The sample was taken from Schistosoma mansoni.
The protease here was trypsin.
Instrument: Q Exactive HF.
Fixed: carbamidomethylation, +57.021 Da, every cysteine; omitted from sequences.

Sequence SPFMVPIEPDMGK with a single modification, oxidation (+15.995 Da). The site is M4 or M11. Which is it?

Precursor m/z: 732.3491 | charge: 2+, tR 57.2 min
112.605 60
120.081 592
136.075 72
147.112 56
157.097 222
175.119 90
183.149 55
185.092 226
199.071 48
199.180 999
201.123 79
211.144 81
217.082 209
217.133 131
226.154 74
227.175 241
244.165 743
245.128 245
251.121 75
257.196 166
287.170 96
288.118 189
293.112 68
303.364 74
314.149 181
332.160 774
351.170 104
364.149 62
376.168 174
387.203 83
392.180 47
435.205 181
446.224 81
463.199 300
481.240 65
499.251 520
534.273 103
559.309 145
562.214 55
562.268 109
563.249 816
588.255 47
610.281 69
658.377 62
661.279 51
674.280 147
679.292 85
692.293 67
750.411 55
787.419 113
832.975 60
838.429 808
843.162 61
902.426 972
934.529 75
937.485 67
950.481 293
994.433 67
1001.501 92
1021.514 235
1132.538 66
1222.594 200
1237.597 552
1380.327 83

When tested against b4 at 463.199, y5 at 563.249 and y8 at 902.426, the placement at M11 holds and the placement at M4 does not. Modification site M11, peptide SPFMVPIEPDM[+15.9949]GK.

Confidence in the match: 99%
Fragment annotation: 120.081 = imm. F | 147.112 = y1 | 157.097 = a2 | 185.092 = b2 | 287.170 = y3-CH4SO | 314.149 = b3-H2O | 332.160 = b3 | 351.170 = y3 | 376.168 = internal PFM | 435.205 = a4 | 463.199 = b4 | 499.251 = y5-CH4SO | 534.273 = a5 | 562.268 = b5 | 563.249 = y5 | 674.280 = y6-H2O | 692.293 = y6 | 838.429 = y8-CH4SO | 902.426 = y8 | 1001.501 = y9 | 1132.538 = y10
Likely co-fragmented peptide: LISEAYEVLSDPK [z=2] - 227.175 = b2 | 244.165 = y2 | 446.224 = y4 | 559.309 = y5 | 658.377 = y6 | 787.419 = y7 | 950.481 = y8 | 1021.514 = y9 | 1237.597 = y11